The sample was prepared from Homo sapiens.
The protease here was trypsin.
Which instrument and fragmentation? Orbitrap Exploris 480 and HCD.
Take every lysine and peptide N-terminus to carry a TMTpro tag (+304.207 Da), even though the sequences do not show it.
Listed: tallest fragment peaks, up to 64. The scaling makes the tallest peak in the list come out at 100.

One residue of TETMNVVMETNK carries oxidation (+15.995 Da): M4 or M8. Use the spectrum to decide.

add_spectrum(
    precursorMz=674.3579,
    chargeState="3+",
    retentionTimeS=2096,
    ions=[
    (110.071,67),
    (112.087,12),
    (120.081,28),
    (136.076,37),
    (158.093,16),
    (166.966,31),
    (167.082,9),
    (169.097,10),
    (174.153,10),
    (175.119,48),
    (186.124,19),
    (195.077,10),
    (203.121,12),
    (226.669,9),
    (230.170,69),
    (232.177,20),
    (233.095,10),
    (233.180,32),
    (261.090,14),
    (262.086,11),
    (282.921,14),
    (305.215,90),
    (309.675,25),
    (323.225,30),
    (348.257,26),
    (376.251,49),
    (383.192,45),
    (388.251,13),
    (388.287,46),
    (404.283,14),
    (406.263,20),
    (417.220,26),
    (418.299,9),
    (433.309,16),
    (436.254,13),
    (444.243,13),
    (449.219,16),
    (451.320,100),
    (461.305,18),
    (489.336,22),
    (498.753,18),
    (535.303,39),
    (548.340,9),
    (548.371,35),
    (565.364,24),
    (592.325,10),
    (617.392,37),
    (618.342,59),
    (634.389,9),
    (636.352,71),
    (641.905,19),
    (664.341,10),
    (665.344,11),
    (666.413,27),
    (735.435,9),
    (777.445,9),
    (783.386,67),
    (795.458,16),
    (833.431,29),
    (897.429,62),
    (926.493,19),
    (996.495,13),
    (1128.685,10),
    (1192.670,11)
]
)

The site that agrees with b4+ at 783.386, b5+ at 897.429 and y5+ at 926.493 is M4 and not M8. The modification sits at M4, so the peptide is TETM(+15.99)NVVMETNK.

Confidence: very strong, 99%
Ion assignments: tag ion 305.22, b1+ 406.26, y1-H2O+ 433.31, y1+ 451.32, b2+ 535.30, y2-NH3+ 548.34, y2+ 565.36, b3-H2O+ 618.34, b3+ 636.35, y3+ 666.41, y4-H2O+ 777.45, b4+ 783.39, y4+ 795.46, b5-CH4SO+ 833.43, b5+ 897.43, y5+ 926.49, b6+ 996.50